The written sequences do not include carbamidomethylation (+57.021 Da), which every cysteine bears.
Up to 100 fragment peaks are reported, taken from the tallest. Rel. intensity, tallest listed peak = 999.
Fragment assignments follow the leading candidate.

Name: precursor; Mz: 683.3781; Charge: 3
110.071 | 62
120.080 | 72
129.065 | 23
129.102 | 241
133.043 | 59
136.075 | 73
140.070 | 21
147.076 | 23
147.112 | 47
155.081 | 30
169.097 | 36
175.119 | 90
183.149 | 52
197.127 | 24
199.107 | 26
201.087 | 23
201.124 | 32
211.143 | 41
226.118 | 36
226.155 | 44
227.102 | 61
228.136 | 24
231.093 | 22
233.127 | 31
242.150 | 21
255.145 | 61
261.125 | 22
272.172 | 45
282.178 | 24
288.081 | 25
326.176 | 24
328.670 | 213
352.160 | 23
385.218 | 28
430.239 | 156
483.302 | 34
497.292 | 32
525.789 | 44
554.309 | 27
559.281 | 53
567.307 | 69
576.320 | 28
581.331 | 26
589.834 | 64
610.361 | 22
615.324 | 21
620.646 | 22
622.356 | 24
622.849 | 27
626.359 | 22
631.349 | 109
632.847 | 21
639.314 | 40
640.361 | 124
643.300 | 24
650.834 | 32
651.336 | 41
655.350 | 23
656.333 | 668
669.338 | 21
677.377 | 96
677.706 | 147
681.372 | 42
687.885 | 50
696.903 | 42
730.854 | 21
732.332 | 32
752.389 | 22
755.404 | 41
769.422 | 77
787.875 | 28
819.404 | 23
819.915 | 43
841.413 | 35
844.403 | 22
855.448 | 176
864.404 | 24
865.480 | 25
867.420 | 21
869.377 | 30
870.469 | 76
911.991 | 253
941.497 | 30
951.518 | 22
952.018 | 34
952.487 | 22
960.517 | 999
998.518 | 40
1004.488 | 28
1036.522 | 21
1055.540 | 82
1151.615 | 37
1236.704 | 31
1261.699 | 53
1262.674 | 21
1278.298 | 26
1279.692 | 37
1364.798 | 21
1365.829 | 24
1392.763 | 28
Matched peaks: 175.119 -> y1 +R; 272.172 -> y2 +P; 430.239 -> y4 +SA; 559.281 -> y5 +E; 656.333 -> y6 +P; 328.670 -> y6++; 769.422 -> y7 +I; 385.218 -> y7++; 870.469 -> y8 +T; 941.497 -> y9 +A; 998.518 -> y10 +G; 1055.540 -> y11 +G; 755.404 -> y16++; 819.915 -> y17++ +E; 855.448 -> y18++ +A; 911.991 -> y19++ +L; 960.517 -> y20++ +P; 226.155 -> b2 +KP; 497.292 -> b10++; 554.309 -> b12++ +GG; 589.834 -> b13++ +A; 1279.692 -> b14 +T; 640.361 -> b14++; 696.903 -> b15++ +I; 255.145 -> y2-NH3; 326.176 -> y3-NH3; 639.314 -> y6-NH3; 752.389 -> y7-NH3; 1151.615 -> y12-NH3; 632.847 -> y14-H2O++; 951.518 -> y20-H2O++; 952.018 -> y20-NH3++; 197.127 -> b4-NH3++; 581.331 -> b13-NH3++; 1261.699 -> b14-H2O; 1262.674 -> b14-NH3; 631.349 -> b14-H2O++; 687.885 -> b15-H2O++; 677.377 -> p-H2O+++; 677.706 -> p-NH3+++; 129.065 -> AG internal; 169.097 -> AP internal; 183.149 -> PL-CO internal; 199.107 -> PE-CO internal; 201.087 -> AE internal; 211.143 -> PL internal; 227.102 -> PE internal; 282.178 -> PLA internal
Peptide call: KPLAERAGGIGGATIPESAPR
Confidence in the match: 0.99
Alternative assignments: none in contention
Modified residues: none
Formula: C88H150N28O28
Error: -2.4 ppm
Share of listed intensity explained: 71%
Cleavages seen: 15 of 20
Measured neutral mass: 2047.112 Da
Residues whose order the peaks leave open: R6-I10, S18-A19

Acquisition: Conditions of this sample: run type: standard. Fragmentation mode: HCD. The peptides are synthetic standards.